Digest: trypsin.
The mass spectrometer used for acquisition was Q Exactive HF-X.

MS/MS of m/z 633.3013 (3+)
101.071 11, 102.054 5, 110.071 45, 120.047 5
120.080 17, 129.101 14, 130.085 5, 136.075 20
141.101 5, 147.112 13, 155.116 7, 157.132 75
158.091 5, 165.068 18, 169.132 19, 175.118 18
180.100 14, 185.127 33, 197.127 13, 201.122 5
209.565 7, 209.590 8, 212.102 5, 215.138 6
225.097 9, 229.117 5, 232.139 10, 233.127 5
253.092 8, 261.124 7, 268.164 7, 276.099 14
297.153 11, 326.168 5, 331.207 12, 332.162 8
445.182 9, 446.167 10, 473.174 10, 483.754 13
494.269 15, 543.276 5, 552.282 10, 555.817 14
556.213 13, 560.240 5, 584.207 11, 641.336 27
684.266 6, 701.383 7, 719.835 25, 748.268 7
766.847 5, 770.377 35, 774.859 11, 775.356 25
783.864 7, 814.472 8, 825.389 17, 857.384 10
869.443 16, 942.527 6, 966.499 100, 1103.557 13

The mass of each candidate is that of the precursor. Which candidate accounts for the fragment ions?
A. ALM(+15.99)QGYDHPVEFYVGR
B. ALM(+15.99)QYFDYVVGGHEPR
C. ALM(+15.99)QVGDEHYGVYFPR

Pick A, ALM(+15.99)QGYDHPVEFYVGR. Tally of matched b and y ions: 16 for A, 6 for B and 6 for C.

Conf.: very strong
Interpreted peaks:
| m/z | ion |
|---|---|
| 101.071 | immonium Q |
| 102.054 | immonium E |
| 110.071 | immonium H |
| 120.080 | immonium F |
| 136.075 | immonium Y |
| 157.132 | a2 |
| 158.091 | y1-NH3 |
| 169.132 | internal PV-CO |
| 175.118 | y1 |
| 185.127 | b2 |
| 197.127 | internal PV |
| 201.122 | internal VE-CO |
| 225.097 | internal DH-CO |
| 229.117 | internal VE |
| 232.139 | y2 |
| 253.092 | internal DH |
| 261.124 | internal LM(+15.99) |
| 268.164 | b3-CH4SO |
| 276.099 | internal M(+15.99)Q |
| 326.168 | internal PVE |
| 331.207 | y3 |
| 332.162 | b3 |
| 473.174 | internal GYDH |
| 483.754 | y8++ |
| 494.269 | y4 |
| 543.276 | y9-H2O++ |
| 552.282 | y9++ |
| 641.336 | y5 |
| 719.835 | y12++ |
| 770.377 | y6 |
| 774.859 | y13-H2O++ |
| 775.356 | y13-NH3++ |
| 783.864 | y13++ |
| 825.389 | y14-CH4SO++ |
| 857.384 | y14++ |
| 869.443 | y7 |
| 966.499 | y8 |
| 1103.557 | y9 |